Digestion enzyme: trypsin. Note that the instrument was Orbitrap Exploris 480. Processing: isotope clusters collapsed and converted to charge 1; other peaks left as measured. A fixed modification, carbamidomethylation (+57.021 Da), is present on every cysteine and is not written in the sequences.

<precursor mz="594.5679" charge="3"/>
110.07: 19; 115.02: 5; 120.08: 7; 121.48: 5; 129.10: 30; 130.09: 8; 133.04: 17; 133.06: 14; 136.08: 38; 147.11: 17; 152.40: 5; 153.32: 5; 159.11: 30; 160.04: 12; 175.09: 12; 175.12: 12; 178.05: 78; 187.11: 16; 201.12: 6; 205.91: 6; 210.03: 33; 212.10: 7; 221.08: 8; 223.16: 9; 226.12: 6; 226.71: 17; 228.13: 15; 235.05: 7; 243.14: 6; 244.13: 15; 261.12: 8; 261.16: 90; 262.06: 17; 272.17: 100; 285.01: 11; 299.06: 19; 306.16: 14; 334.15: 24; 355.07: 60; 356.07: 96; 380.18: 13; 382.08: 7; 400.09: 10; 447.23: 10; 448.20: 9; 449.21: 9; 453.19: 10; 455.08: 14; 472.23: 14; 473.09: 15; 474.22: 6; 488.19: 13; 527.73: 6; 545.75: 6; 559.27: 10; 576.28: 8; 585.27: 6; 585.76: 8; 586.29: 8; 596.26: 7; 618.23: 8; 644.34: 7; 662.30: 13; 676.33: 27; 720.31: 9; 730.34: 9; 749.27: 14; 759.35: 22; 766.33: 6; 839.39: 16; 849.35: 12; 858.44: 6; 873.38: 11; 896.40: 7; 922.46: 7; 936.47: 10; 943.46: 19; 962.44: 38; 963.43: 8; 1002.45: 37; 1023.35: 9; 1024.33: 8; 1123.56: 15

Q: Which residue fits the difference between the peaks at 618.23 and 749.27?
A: The residue matching the gap of 131.04 is methionine (M), residue mass 131.04.

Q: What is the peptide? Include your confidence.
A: KDDGDSMCGGPGMSDPR (confidence 99%)

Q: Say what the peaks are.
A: [(133.04, "imm. C(cam)"), (175.12, "y1"), (226.12, "b2-H2O"), (244.13, "b2"), (272.17, "y2"), (380.18, "y7++"), (618.23, "b6"), (662.30, "y6"), (749.27, "b7"), (759.35, "y7"), (873.38, "y9"), (1023.35, "b10")]